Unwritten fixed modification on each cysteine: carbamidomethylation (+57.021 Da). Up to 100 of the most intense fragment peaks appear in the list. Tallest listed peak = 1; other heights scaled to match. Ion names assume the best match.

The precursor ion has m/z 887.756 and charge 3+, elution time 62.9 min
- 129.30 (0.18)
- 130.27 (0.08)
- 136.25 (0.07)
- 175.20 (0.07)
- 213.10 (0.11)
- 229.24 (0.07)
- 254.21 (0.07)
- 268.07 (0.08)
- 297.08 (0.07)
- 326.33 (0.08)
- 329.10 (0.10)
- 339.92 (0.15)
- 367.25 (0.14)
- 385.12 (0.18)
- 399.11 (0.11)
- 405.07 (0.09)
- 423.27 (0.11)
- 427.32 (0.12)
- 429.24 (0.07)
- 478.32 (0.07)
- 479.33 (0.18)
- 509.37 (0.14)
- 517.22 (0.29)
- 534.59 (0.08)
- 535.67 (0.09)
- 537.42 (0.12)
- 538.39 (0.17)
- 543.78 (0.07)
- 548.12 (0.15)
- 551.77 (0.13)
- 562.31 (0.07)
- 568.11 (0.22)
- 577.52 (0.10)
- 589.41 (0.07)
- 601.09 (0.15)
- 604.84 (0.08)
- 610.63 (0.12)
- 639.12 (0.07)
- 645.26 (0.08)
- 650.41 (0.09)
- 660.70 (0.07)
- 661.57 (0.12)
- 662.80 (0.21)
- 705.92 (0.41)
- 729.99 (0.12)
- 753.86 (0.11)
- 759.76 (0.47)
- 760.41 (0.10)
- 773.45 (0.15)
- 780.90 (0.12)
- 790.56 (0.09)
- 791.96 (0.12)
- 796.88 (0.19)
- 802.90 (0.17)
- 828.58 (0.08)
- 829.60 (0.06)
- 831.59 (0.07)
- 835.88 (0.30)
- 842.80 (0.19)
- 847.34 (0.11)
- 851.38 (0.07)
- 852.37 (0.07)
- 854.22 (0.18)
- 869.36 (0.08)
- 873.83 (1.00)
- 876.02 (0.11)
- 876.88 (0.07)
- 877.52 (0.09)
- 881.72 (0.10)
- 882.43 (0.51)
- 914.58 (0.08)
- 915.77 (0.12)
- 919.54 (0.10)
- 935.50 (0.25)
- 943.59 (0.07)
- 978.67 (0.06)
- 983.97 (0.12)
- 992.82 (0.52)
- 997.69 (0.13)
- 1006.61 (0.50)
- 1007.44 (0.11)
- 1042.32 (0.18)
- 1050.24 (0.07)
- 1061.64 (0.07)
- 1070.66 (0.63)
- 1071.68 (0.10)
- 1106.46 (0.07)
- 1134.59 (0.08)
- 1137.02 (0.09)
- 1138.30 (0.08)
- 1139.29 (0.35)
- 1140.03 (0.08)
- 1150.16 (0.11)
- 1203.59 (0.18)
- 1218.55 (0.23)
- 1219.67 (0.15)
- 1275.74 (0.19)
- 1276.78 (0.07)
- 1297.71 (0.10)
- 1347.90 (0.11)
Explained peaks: nothing assigned
Suggested sequence: unknown

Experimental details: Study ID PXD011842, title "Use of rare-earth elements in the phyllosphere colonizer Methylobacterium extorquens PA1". Organism of origin: Methylorubrum extorquens PA1. Sample conditions: strain: PA1; material: bacterial cells. enzyme=trypsin. The fragmentation method was HCD, and the measurements were made on Orbitrap Fusion. Low-resolution MS/MS; allow 0.5 m/z on fragment masses.